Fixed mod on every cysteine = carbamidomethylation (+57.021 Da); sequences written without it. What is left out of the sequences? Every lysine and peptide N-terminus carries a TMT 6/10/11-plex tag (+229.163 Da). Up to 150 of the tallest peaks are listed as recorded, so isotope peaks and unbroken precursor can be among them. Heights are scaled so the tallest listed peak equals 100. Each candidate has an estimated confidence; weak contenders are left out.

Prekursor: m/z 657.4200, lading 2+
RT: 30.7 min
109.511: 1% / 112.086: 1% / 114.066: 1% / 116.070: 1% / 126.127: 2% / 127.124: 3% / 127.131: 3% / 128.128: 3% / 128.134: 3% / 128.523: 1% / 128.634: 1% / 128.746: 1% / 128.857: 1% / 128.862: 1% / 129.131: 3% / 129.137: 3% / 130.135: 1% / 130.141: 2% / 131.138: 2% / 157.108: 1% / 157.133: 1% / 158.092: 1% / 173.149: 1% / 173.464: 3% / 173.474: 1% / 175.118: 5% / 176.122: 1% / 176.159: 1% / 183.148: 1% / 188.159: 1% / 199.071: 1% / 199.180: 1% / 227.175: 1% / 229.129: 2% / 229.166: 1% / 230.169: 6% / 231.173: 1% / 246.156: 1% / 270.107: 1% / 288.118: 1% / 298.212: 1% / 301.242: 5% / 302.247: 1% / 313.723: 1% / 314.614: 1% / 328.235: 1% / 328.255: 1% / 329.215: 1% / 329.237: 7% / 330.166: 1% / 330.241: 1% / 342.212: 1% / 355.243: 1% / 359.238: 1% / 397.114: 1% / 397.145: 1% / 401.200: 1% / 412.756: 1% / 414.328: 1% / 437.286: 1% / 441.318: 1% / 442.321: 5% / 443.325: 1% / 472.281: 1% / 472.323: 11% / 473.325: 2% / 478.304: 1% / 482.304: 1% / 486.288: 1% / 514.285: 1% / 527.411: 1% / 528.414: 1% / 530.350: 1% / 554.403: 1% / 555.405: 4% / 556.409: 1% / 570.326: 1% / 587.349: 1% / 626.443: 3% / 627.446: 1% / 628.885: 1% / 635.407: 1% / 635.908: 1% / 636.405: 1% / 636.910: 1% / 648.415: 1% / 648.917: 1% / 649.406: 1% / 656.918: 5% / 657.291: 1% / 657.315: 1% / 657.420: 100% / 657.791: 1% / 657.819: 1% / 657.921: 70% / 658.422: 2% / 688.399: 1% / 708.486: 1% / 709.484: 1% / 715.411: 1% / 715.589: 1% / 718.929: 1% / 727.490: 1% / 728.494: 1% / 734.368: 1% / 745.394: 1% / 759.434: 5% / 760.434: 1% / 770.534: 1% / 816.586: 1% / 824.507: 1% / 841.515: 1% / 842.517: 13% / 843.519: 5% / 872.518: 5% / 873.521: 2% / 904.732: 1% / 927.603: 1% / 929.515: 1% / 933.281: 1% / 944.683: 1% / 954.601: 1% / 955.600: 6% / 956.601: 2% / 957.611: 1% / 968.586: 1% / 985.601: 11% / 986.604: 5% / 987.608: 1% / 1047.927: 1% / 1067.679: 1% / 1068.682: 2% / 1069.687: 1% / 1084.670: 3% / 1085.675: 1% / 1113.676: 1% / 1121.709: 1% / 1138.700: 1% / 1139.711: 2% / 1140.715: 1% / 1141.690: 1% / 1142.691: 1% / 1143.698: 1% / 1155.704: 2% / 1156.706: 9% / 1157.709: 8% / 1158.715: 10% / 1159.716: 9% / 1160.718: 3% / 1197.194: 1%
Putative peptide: VLIATDLLAR - 99%
Precursor mass error: -2.0 ppm; Cleavages seen: 9 of 9; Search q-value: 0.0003; Source protein: ATP-dependent RNA helicase eIF4A (CTHT_0067210, G0SGQ7); Organism: Chaetomium thermophilum; Residues whose order the peaks leave open: none
Assigned peaks: 112.086: imm R-NH3; 126.127: tag reporter; 127.124: tag reporter; 127.131: tag reporter; 128.128: tag reporter; 128.134: tag reporter; 129.131: tag reporter; 129.137: tag reporter; 130.135: tag reporter; 130.141: tag reporter; 131.138: tag reporter; 157.108: y1-H2O; 158.092: y1-NH3; 175.118: y1; 176.122: y1+i; 199.180: int LI-CO; 227.175: int LI; 229.129: y2-NH3; 230.169: whole tag; 231.173: whole tag+i; 246.156: y2; 270.107: int ATD-H2O; 288.118: int ATD; 298.212: int LIA; 301.242: a1; 302.247: a1+i; 329.237: b1; 330.166: int TDL; 330.241: b1+i; 342.212: y3-NH3; 359.238: y3; 401.200: int IATD; 414.328: a2; 442.321: b2; 443.325: b2+i; 472.323: y4; 473.325: y4+i; 527.411: a3; 528.414: a3+i; 555.405: b3; 556.409: b3+i; 570.326: y5-NH3; 587.349: y5; 626.443: b4; 627.446: b4+i; 648.415: p-H2O²⁺; 648.917: p-H2O²⁺+i; 657.420: p²⁺; 657.921: p²⁺+i; 658.422: p²⁺+2i; 688.399: y6; 709.484: b5-H2O; 727.490: b5; 728.494: b5+i; 759.434: y7; 760.434: y7+i; 824.507: b6-H2O; 842.517: b6; 843.519: b6+i; 872.518: y8; 873.521: y8+i; 927.603: a7; 955.600: b7; 956.601: b7+i; 957.611: b7+2i; 985.601: y9; 986.604: y9+i; 987.608: y9+2i; 1068.682: b8; 1069.687: b8+i; 1121.709: b9-H2O; 1139.711: b9; 1140.715: b9+i

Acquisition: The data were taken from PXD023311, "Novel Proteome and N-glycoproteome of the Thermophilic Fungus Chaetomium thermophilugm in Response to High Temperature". The origin of the sample is Thermochaetoides thermophila. The sample: strain: CGMCC 3.17990; material: mycelium; medium: CCM medium; time: 3 days growth; temperature: 30, 50 and 55 °C mixed in one TMT set; fraction: 6. Digestion was done with trypsin. Mass spectrometer Q Exactive Plus, fragmentation HCD.